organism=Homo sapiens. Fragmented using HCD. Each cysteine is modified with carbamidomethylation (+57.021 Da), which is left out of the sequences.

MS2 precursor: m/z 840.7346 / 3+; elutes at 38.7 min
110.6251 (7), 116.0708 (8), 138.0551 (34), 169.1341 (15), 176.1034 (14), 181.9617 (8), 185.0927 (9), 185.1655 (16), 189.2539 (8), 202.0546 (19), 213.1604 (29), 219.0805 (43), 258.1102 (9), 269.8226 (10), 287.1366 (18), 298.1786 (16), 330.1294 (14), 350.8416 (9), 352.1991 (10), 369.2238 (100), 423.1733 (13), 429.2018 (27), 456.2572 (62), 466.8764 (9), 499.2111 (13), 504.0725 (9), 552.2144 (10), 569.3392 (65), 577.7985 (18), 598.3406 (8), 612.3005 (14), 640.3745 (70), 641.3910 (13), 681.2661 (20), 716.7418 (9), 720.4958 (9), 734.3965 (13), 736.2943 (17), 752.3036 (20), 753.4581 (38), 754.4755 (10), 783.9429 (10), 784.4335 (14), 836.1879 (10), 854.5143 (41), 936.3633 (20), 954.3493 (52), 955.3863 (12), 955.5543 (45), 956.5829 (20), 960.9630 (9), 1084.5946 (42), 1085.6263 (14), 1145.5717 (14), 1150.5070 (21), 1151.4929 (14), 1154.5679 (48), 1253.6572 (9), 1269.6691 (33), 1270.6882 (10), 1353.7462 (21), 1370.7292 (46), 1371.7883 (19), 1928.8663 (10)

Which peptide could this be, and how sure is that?
AM[+15.9949]FGEEASDPVTGQETTLALSPPR
Conf.: near certain

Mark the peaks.
185.0927 -> internal-SP | 219.0805 -> b2 | 258.1102 -> internal-QE | 287.1366 -> internal-TGQ | 298.1786 -> internal-PVT | 330.1294 -> internal-EEA | 352.1991 -> y3-NH3 | 369.2238 -> y3 | 423.1733 -> b4 | 456.2572 -> y4 | 552.2144 -> b5 | 569.3392 -> y5 | 612.3005 -> internal-PVTGQE | 640.3745 -> y6 | 681.2661 -> b6 | 752.3036 -> b7 | 753.4581 -> y7 | 783.9429 -> y15++ | 854.5143 -> y8 | 954.3493 -> b9 | 955.5543 -> y9 | 1084.5946 -> y10 | 1269.6691 -> y12 | 1370.7292 -> y13

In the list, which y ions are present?
y3, y4, y5, y6, y7, y8, y9, y10, y12, y13 and y15.

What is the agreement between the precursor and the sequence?
With a calculated m/z of 840.7356, the error comes to -1.2 ppm.